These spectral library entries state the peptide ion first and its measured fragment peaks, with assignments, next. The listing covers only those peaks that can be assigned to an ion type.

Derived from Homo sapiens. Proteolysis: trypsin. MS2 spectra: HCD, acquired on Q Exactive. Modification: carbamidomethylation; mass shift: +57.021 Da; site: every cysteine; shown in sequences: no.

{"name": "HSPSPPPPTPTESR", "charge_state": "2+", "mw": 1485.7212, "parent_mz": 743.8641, "data": [[110.071,0.856,"H immonium"],[157.097,0.084,"internal SP-CO"],[158.092,0.031,"y1-NH3"],[167.079,0.105,"internal SP-H2O"],[167.117,0.043,"internal PP-CO"],[175.118,0.134,"y1"],[185.092,0.093,"internal SP"],[195.110,0.077,"internal PP"],[197.103,0.211,"a2"],[207.086,0.035,"b2-H2O"],[225.097,1.000,"b2"],[262.151,0.158,"y2"],[296.159,0.033,"internal PPT"],[391.172,0.052,"b4-H2O"],[409.181,0.123,"b4"],[442.726,0.197,"y8 2+"],[488.219,0.029,"b5-H2O"],[491.250,0.134,"y9 2+"],[539.778,0.337,"y10 2+"],[572.266,0.026,"y5-NH3"],[589.292,0.093,"y5"],[631.823,0.077,"y12 2+"],[675.336,0.054,"y13 2+"],[734.860,0.396,"parent-H2O 2+"],[787.389,0.124,"y7"],[867.414,0.049,"y8-NH3"],[884.444,0.225,"y8"],[981.495,0.229,"y9"],[1061.522,0.030,"y10-NH3"],[1078.547,0.349,"y10"],[1165.575,0.068,"y11"],[1262.632,0.689,"y12"],[1349.658,0.067,"y13"]]}
Match confidence: secure, 99%

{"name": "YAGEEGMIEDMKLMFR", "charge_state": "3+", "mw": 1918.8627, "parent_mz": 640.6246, "data": [[120.080,0.107,"F immonium"],[129.065,0.031,"internal AG"],[136.075,1.000,"Y immonium"],[158.092,0.029,"y1-NH3"],[159.076,0.056,"internal GE-CO"],[175.118,0.181,"y1"],[187.069,0.100,"internal GE"],[207.112,0.399,"a2"],[235.107,0.235,"b2"],[292.129,0.032,"b3"],[322.186,0.030,"y2"],[421.168,0.026,"b4"],[453.225,0.046,"y3"],[566.310,0.072,"y4"],[591.806,0.026,"y9 2+"],[634.955,0.034,"parent-NH3 3+"],[685.831,0.096,"y11 2+"],[694.402,0.044,"y5"],[750.351,0.075,"y12 2+"],[814.871,0.025,"y13 2+"],[825.444,0.068,"y6"],[843.385,0.372,"y14 2+"],[878.906,0.102,"y15 2+"],[940.471,0.075,"y7"],[1069.512,0.123,"y8"],[1182.595,0.081,"y9"],[1370.653,0.023,"y11"]]}
Match confidence: secure, 99%

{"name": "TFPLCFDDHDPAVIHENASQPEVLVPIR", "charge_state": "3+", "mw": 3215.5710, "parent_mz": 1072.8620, "data": [[110.071,1.000,"H immonium"],[120.080,0.306,"F immonium"],[133.043,0.111,"C(cam) immonium"],[169.097,0.110,"internal PA"],[175.118,0.332,"y1"],[183.149,0.436,"internal PL-CO"],[199.107,0.072,"internal PE-CO"],[211.143,0.243,"internal PL"],[221.128,0.521,"a2"],[227.102,0.135,"internal PE"],[249.123,0.139,"b2"],[251.149,0.077,"internal IH"],[253.092,0.095,"internal DH"],[267.108,0.083,"internal HE"],[268.164,0.074,"internal PAV"],[326.171,0.098,"internal PEV"],[368.233,0.090,"y3-NH3"],[371.175,0.117,"internal PLC"],[385.255,0.267,"y3"],[484.324,0.071,"y4"],[597.408,0.067,"y5"],[696.477,0.084,"y6"],[794.921,0.086,"y14 2+"],[922.571,0.457,"y8"],[985.055,0.106,"y18 2+"],[990.160,0.148,"y26 3+"],[1050.627,0.076,"y9"],[1137.668,0.147,"y10"],[1208.704,0.092,"y11"],[1248.494,0.066,"b10"],[1322.740,0.130,"y12"],[1451.789,0.105,"y13"],[1452.781,0.106,"y13 isotope"],[1588.833,0.067,"y14"],[1589.831,0.074,"y14 isotope"]]}
Match confidence: secure, 99%

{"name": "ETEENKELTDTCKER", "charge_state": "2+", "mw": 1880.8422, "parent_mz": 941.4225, "data": [[133.043,0.082,"C(cam) immonium"],[175.118,0.723,"y1"],[203.102,0.250,"a2"],[213.086,0.459,"b2-H2O"],[217.080,0.066,"internal TD"],[231.096,0.250,"b2"],[241.082,0.240,"internal EE-H2O"],[243.144,0.155,"internal NK"],[259.091,0.214,"internal EE"],[262.085,0.070,"internal TC"],[289.131,0.118,"internal CK"],[304.161,0.153,"y2"],[342.128,0.282,"b3-H2O"],[360.140,0.106,"b3"],[415.228,0.064,"y3-NH3"],[432.253,0.111,"y3"],[489.181,0.069,"b4"],[592.286,0.124,"y4"],[640.322,0.100,"y10 2+"],[676.314,0.104,"y5-NH3"],[693.332,0.906,"y5"],[697.341,0.143,"y11 2+"],[761.867,0.115,"y12 2+"],[808.359,0.328,"y6"],[842.344,0.136,"b7-H2O"],[860.366,0.131,"b7"],[876.904,0.087,"y14 2+"],[909.406,0.587,"y7"],[932.421,0.794,"parent-H2O 2+"],[932.917,1.000,"parent-NH3 2+"],[973.440,0.063,"b8"],[1005.469,0.078,"y8-NH3"],[1022.487,0.757,"y8"],[1133.526,0.129,"y9-H2O"],[1151.531,0.810,"y9"],[1189.521,0.071,"b10"],[1279.625,0.265,"y10"],[1393.663,0.183,"y11"]]}
Match confidence: secure, 99%

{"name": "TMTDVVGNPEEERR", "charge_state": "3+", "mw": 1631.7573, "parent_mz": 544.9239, "data": [[112.087,0.084,"R-NH3 immonium"],[129.102,0.296,"internal VG-CO"],[157.096,0.599,"internal VG"],[158.093,0.060,"y1-NH3"],[175.118,0.343,"y1"],[205.100,0.507,"a2"],[217.081,0.115,"internal TD"],[233.095,0.230,"b2"],[316.150,0.046,"internal TDV"],[408.201,0.073,"y6 2+"],[493.733,0.129,"y8 2+"],[538.921,0.253,"parent-H2O 3+"],[543.268,0.202,"y9 2+"],[592.803,0.198,"y10 2+"],[650.316,0.210,"y11 2+"],[700.839,1.000,"y12 2+"],[798.367,0.059,"y6-NH3"],[969.435,0.035,"y8-NH3"]]}
Match confidence: secure, 99%